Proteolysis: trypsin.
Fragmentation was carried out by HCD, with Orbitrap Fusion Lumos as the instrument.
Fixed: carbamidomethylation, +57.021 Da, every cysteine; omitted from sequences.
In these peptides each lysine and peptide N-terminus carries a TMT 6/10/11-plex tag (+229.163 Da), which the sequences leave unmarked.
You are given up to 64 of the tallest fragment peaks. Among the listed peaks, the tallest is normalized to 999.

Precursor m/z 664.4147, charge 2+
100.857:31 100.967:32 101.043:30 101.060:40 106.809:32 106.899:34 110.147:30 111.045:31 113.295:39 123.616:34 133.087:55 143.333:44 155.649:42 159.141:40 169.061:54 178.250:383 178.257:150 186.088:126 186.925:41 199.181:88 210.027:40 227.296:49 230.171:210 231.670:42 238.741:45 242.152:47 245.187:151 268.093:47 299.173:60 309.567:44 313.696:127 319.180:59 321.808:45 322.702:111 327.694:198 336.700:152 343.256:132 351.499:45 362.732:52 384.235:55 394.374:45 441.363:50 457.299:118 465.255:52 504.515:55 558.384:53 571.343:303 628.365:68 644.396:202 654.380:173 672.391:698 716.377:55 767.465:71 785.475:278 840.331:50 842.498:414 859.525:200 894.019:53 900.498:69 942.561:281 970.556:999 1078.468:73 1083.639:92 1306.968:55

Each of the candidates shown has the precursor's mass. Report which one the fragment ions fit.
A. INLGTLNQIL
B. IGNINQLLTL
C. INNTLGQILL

The answer is C.

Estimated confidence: 0.99
What each peak is: 186.088 GQ internal; 230.171 cleaved tag; 242.152 QI internal; 245.187 y2; 299.173 LGQ internal; 343.256 b1; 457.299 b2; 571.343 b3; 644.396 a4; 654.380 b4-H2O; 672.391 b4; 767.465 b5-H2O; 785.475 b5; 842.498 b6; 942.561 a7; 970.556 b7; 1083.639 b8